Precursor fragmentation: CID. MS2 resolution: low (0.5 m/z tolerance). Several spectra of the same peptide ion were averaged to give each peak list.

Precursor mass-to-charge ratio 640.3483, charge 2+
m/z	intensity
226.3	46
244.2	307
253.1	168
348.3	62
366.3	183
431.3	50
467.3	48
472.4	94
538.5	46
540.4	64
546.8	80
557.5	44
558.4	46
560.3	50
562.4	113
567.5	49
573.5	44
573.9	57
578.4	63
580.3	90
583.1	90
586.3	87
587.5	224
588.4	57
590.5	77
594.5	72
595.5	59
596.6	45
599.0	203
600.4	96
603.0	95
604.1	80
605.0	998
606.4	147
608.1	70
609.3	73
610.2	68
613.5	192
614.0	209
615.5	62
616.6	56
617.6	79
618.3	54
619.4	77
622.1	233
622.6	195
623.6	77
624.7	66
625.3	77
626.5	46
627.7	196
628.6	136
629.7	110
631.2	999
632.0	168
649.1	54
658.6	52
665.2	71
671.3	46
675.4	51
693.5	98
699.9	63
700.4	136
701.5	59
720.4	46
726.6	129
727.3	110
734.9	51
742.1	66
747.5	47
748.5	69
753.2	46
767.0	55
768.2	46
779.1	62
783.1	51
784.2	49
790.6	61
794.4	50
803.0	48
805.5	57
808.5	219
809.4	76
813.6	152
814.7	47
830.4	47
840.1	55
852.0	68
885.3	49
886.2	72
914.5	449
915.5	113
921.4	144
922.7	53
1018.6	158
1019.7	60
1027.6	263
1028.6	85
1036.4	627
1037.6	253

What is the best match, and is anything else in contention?
- DHITLLDLDPK (99%)

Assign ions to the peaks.
631.2 prec-H2O 2+, 1036.4 b9, 914.5 y8, 244.2 y2, 1027.6 y9, 1037.6 b9 M+1, 587.5 y5, 808.5 b7, 366.3 b3, 253.1 b2, 1018.6 b9-H2O, 813.6 y7, 921.4 b8, 700.4 y6, 562.4 b5-H2O, 915.5 y8 M+1, 693.5 b6, 472.4 y4, 580.3 b5, 583.1 y10 2+, 1028.6 y9 M+1, 809.4 b7 M+1, 348.3 b3-H2O, 1019.7 b9-H2O M+1, 701.5 y6 M+1, 588.4 y5 M+1, 675.4 b6-H2O, 467.3 b4, 814.7 y7 M+1